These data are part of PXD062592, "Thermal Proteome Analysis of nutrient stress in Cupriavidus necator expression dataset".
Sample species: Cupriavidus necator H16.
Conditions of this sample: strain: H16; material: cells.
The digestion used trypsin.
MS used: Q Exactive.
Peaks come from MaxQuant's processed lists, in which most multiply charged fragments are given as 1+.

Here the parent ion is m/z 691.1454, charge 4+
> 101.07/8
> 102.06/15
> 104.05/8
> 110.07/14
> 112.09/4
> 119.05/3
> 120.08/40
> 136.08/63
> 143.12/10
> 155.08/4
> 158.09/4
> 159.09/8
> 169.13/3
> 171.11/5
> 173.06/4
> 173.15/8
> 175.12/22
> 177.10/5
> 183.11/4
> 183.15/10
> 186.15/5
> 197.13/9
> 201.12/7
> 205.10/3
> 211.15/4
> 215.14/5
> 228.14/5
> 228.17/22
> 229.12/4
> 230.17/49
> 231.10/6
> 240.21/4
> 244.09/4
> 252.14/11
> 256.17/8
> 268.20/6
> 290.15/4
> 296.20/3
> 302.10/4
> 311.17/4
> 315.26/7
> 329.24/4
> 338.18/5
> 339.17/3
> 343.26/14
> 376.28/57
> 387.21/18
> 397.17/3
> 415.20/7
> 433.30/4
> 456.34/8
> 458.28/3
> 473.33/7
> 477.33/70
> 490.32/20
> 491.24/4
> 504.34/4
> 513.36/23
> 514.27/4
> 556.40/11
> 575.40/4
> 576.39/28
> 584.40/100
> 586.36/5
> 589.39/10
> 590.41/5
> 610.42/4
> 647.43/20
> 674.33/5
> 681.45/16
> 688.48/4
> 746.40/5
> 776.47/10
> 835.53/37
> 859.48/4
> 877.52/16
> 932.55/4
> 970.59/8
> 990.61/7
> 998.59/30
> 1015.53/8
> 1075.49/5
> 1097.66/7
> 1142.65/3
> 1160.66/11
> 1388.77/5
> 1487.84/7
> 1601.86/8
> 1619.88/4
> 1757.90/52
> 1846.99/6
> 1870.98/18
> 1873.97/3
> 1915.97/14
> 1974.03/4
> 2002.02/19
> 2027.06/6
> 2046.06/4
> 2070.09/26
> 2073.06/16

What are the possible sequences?
(tmt)-LIGAPPGYVGFDQGGLLTEAVTK(tmt)
Conf.: 99%

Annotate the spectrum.
101.07 = imm(Q); 102.06 = imm(E); 120.08 = imm(F); 136.08 = imm(Y); 143.12 = int. IG-CO; 155.08 = int. PG; 171.11 = int. IG; 177.10 = int. GF-CO; 183.11 = int. VT-H2O; 197.13 = int. LT-H2O; 201.12 = int. VT; 205.10 = int. GF; 215.14 = int. LT; 228.14 = int. GGL; 230.17 = intact tag; 231.10 = int. TE; 244.09 = int. DQ; 252.14 = int. PPG; 315.26 = a1; 343.26 = b1; 376.28 = y1; 415.20 = int. PPGY; 456.34 = b2; 477.33 = y2; 513.36 = b3; 514.27 = int. PPGYV; 556.40 = a4; 576.39 = y3; 584.40 = b4; 647.43 = y4; 681.45 = b5; 776.47 = y5; 835.53 = b7; 877.52 = y6; 970.59 = a8; 990.61 = y7; 998.59 = b8; 1097.66 = b9; 1601.86 = b14

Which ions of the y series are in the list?
y1, y2, y3, y4, y5, y6 and y7.

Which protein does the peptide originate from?
ATP-dependent Clp protease ATP-binding subunit ClpA (clpA, Q0K794), residues 534 to 556.